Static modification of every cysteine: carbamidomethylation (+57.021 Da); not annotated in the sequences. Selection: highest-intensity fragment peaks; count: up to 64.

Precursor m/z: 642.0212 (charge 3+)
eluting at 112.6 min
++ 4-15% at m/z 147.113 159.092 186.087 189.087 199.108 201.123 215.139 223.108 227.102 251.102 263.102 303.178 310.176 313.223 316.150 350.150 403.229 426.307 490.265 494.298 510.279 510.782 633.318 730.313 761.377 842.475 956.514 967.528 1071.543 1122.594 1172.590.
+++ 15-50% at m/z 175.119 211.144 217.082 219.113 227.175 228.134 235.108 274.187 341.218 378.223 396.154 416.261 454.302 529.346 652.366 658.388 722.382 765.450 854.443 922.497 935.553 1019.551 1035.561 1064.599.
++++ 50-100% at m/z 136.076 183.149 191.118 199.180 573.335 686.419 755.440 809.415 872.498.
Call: LLGGLLGQTDNSPEIIQR (more likely than not); else LLGGLLGQTDNSPEILQR (less likely)
Leucine and isoleucine cannot be told apart here.
Precursor neutral mass: 1923.042 Da
Peak annotations under the best match:
y1+	175.119
a2+	199.180
b2+	227.175
internal LGG	228.134
y2+	303.178
a4+	313.223
b4+	341.218
y6++	378.223
y3+	416.261
a5+	426.307
b5+	454.302
y4+	529.346
y5+	658.388
y6+	755.440
y7+	842.475
y8+	956.514
y9+	1071.543
y10+	1172.590
Probable co-eluting peptide: SEVISCIFSLK/2 at m/z 641.84, with y1+ 147.113, b2+ 217.082, b3+ 316.150, y4+ 494.298, y7+ 854.443, y8+ 967.528

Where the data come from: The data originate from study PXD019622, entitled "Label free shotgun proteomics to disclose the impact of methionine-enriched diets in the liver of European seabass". Taxon: Dicentrarchus labrax. Sample details: material: liver; time: 85 days of feeding. The protein sample was treated with trypsin for digestion. The instrument was Q Exactive.